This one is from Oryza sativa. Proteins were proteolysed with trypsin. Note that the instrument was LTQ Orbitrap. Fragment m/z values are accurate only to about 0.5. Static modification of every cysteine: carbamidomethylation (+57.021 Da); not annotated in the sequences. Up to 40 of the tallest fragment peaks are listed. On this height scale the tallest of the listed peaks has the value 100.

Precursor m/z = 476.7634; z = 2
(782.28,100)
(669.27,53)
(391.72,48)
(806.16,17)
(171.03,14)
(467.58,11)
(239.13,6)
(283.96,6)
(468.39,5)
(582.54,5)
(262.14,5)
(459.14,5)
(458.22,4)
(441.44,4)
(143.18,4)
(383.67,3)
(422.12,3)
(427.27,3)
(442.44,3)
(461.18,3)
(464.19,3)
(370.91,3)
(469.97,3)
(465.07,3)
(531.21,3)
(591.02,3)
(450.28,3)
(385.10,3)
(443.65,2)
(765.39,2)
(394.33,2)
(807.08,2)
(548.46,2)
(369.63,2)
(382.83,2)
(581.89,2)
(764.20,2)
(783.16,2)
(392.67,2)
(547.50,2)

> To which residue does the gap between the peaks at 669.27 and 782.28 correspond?
The gap is 113.01, which matches leucine or isoleucine (L/I), residue mass 113.08.

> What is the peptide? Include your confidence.
* AVISCFQK | near certain, 99%

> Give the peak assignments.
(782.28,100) [y6]
(669.27,53) [y5]
(391.72,48) [y6++]
(806.16,17) [b7]
(171.03,14) [b2]
(467.58,11) [prec-H2O++]
(239.13,6) [?]
(283.96,6) [b3]
(468.39,5) [?]
(582.54,5) [?]
(262.14,5) [?]
(459.14,5) [?]
(458.22,4) [?]
(441.44,4) [?]
(143.18,4) [?]
(383.67,3) [?]
(422.12,3) [y3]
(427.27,3) [?]
(442.44,3) [?]
(461.18,3) [?]
(464.19,3) [?]
(370.91,3) [?]
(469.97,3) [?]
(465.07,3) [?]
(531.21,3) [b5]
(591.02,3) [?]
(450.28,3) [?]
(385.10,3) [?]
(443.65,2) [?]
(765.39,2) [?]
(394.33,2) [?]
(807.08,2) [b7 M+1]
(548.46,2) [?]
(369.63,2) [?]
(382.83,2) [?]
(581.89,2) [?]
(764.20,2) [y6-H2O]
(783.16,2) [y6 M+1]
(392.67,2) [?]
(547.50,2) [?]

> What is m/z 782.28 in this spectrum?
The ion observed at m/z 782.28 is y6. It represents the last 6 residues (ISCFQK), charge 1+.

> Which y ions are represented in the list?
y3, y5 and y6.

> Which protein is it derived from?
Probable 4-hydroxy-tetrahydrodipicolinate reductase 1, chloroplastic (DAPB1, Q67W29), residues 239 to 246.